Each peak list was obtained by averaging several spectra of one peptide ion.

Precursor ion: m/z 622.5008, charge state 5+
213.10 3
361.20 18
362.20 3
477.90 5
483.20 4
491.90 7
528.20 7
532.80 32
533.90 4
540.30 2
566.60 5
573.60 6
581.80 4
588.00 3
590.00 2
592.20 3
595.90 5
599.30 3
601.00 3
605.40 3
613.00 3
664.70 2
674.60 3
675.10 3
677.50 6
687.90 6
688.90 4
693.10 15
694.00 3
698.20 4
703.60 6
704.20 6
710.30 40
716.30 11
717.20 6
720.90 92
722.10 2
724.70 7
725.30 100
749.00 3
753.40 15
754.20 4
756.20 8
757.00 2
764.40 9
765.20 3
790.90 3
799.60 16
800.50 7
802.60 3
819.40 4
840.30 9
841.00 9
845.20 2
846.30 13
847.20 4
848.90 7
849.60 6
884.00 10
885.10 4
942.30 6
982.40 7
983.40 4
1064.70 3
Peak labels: 361.20 is y_2+, 799.60 is y_12++, 848.90 is y_13++, 764.40 is y_18+++, 213.10 is b_2+, 592.20 is b_5+, 819.40 is b_7+, 982.40 is b_8+, 362.20 is y_2+ M+1, 983.40 is b_8+ M+1
Top candidate: VIQNHLNYPFSVVSYADHFYHTDWR (confident)
PTMs: none; Formula: C146H198N38O39; Calculated mass: 3107.4678 Da; From protein: Nidogen-2 (Nid2, B5DFC9)

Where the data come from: Species of origin: Rattus norvegicus. Which fragmentation method? CID. Fragment m/z values are accurate only to about 0.5.